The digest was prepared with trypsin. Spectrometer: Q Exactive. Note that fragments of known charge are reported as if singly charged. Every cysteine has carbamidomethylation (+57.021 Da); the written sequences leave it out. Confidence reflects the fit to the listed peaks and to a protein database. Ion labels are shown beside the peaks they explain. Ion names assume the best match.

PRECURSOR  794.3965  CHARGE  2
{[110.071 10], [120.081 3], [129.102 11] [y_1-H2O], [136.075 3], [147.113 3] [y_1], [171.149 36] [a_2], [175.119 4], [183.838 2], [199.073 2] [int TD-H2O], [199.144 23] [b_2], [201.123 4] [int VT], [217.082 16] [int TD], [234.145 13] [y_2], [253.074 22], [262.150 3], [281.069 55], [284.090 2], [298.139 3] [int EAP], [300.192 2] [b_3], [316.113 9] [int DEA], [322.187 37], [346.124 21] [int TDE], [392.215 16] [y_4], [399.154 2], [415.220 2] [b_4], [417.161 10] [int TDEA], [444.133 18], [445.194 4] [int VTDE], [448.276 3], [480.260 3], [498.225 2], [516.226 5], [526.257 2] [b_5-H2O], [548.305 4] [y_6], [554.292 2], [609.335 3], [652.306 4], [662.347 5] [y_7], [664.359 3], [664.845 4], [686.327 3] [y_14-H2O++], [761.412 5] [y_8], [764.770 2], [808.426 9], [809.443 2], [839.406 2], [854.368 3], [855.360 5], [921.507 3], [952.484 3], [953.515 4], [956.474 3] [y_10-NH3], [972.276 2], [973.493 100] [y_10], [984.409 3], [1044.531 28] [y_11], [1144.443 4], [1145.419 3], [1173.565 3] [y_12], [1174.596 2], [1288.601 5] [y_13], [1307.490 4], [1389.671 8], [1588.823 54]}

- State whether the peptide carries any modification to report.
  Negative.

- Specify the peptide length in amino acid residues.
  16 amino acid residues.

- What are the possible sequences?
  VVTDEAPDVNGVSASK, probability 99%